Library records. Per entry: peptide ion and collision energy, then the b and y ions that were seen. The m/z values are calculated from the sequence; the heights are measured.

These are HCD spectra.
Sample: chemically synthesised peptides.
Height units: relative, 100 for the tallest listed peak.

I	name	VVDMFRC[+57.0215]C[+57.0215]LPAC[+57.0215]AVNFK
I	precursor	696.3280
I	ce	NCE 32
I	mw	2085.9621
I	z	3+
147.113(23) = y1
199.144(55) = b2
294.181(27) = y2
314.171(31) = b3
369.684(2) = y6 2+
408.224(45) = y3
453.729(36) = y8 2+
507.293(18) = y4
534.725(3) = b8 2+
578.330(17) = y5
591.267(2) = b9 2+
738.360(29) = y6
748.381(10) = b6
809.397(25) = y7
821.886(11) = y13 2+
840.380(6) = b14 2+
887.406(17) = y14 2+
906.450(100) = y8
944.920(71) = y15 2+
994.454(13) = y16 2+
1019.534(4) = y9
1068.442(23) = b8
1181.526(19) = b9
1339.596(2) = y11
1580.684(2) = b13
//

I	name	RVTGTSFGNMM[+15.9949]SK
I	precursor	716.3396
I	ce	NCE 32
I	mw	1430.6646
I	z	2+
147.113(42) = y1
234.145(81) = y2
381.180(30) = y3
460.733(8) = b9 2+
512.221(18) = y4
515.294(8) = b5
526.253(38) = b10 2+
602.326(26) = b6
683.285(8) = y6
749.394(26) = b7
806.416(29) = b8
920.458(100) = b9
1051.499(58) = b10
1198.534(27) = b11
1285.566(9) = b12
//

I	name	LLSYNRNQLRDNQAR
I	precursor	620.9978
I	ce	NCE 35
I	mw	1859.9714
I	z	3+
175.119(100) = y1
227.175(56) = b2
246.156(9) = y2
314.207(14) = b3
374.211(9) = b6 2+
374.215(9) = y3
380.196(4) = y6 2+
436.738(7) = y7 2+
488.258(90) = y4
495.262(4) = b8 2+
500.768(8) = y8 2+
557.789(24) = y9 2+
603.284(32) = y5
629.854(18) = b10 2+
687.368(62) = b11 2+
692.861(3) = y11 2+
744.389(18) = b12 2+
747.415(4) = b6
774.393(5) = y12 2+
808.419(24) = b13 2+
817.909(23) = y13 2+
843.937(23) = b14 2+
861.458(4) = b7
874.451(5) = y14 2+
989.516(5) = b8
//

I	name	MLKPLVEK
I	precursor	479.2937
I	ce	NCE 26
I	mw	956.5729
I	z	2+
147.113(16) = y1
245.132(23) = b2
276.155(10) = y2
357.231(26) = y6 2+
373.227(4) = b3
375.224(5) = y3
406.241(1) = b7 2+
413.773(13) = y7 2+
470.280(2) = b4
488.308(2) = y4
583.364(2) = b5
585.361(100) = y5
682.432(8) = b6
713.456(73) = y6
811.475(11) = b7
826.540(26) = y7
//

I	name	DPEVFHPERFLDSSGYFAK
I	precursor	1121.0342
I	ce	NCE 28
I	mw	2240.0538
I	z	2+
342.130(4) = b3
365.218(3) = y3
441.198(3) = b4
725.325(3) = b6
759.367(10) = y7
827.405(7) = y14 2+
857.397(4) = b15 2+
900.939(4) = y15 2+
938.929(6) = b16 2+
950.473(6) = y16 2+
1012.463(9) = b17 2+
1014.994(6) = y17 2+
1047.981(12) = b18 2+
1063.521(100) = y18 2+
1367.674(3) = b11
1482.701(7) = b12
1516.743(10) = y13
//

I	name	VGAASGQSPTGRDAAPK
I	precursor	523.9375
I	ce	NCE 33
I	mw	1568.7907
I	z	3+
147.113(8) = y1
157.097(55) = b2
158.105(3) = y3 2+
228.134(34) = b3
244.166(91) = y2
299.171(4) = b4
315.203(7) = y3
386.240(20) = y4
456.749(11) = y9 2+
500.265(17) = y10 2+
501.267(3) = y5
535.273(1) = b12 2+
564.294(7) = y11 2+
592.805(34) = y12 2+
628.305(2) = b14 2+
636.321(79) = y13 2+
663.823(2) = b15 2+
671.839(51) = y14 2+
707.358(30) = y15 2+
714.389(3) = y7
735.868(100) = y16 2+
815.437(3) = y8
912.490(34) = y9
999.522(21) = y10
1127.580(2) = y11
1184.602(4) = y12
1271.634(2) = y13
1342.671(1) = y14
//

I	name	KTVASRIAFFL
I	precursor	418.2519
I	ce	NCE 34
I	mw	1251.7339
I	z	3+
132.102(100) = y1
230.150(4) = b2
279.170(11) = y2
322.198(8) = b6 2+
329.218(2) = b3
378.740(7) = b7 2+
400.255(14) = b4
414.259(32) = b8 2+
487.793(16) = b9 2+
561.327(2) = b10 2+
643.389(5) = b6
756.473(2) = b7
827.510(13) = b8
//

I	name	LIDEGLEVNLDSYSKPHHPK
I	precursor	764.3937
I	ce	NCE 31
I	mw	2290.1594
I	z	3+
147.113(9) = y1
227.175(48) = b2
244.166(71) = y2
342.202(34) = b3
381.224(29) = y3
471.245(5) = b4
497.267(2) = y8 2+
518.283(5) = y4
528.266(12) = b5
540.783(8) = y9 2+
598.296(6) = y10 2+
615.336(75) = y5
641.350(2) = b6
654.838(5) = y11 2+
711.860(29) = y12 2+
743.431(10) = y6
761.394(36) = y13 2+
770.393(3) = b7
825.915(39) = y14 2+
830.463(21) = y7
882.457(14) = y15 2+
910.968(49) = y16 2+
975.489(24) = y17 2+
993.526(13) = y8
1024.508(21) = b18 2+
1033.003(100) = y18 2+
1080.558(37) = y9
1089.545(10) = y19 2+
1195.585(41) = y10
1308.670(17) = y11
1422.712(36) = y12
1521.781(14) = y13
1650.823(5) = y14
//

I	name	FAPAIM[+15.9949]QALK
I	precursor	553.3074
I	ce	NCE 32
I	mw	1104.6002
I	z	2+
147.113(12) = y1
219.113(7) = b2
260.197(5) = y2
316.166(1) = b3
331.234(1) = y3
360.210(1) = y6 2+
387.203(1) = b4
444.255(100) = y8 2+
459.293(2) = y4
479.773(2) = y9 2+
606.328(7) = y5
719.412(12) = y6
790.449(16) = y7
887.502(21) = y8
//